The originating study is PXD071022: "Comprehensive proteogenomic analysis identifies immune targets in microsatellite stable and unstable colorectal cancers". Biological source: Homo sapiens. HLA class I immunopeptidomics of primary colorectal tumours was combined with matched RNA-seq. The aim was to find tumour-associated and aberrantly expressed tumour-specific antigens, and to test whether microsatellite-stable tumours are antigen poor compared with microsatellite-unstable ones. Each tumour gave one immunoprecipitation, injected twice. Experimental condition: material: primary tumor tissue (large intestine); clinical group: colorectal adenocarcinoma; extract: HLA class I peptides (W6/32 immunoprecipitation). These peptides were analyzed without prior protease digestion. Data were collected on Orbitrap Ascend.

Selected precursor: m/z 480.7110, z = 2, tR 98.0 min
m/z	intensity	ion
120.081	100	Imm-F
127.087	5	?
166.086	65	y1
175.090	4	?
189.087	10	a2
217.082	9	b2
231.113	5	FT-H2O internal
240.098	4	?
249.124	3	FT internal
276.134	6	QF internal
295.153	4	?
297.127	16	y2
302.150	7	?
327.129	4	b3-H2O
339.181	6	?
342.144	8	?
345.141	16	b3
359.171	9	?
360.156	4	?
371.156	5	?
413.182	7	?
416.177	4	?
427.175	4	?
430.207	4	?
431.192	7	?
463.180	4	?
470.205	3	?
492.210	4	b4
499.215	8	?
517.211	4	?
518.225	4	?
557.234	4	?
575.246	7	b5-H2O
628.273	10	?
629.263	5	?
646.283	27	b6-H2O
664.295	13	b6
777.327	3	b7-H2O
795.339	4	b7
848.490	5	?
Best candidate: SEQFTAMF [99%]
Molecular formula: C43H61N9O14S
Monoisotopic mass: 959.4059 Da
Mass error: +1.6 ppm
Share of listed intensity explained: 69%
Bonds covered: 5 of 7
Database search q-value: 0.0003
Measured neutral mass: 959.407 Da
Stretches of unproven order: S1-E2, T5-A6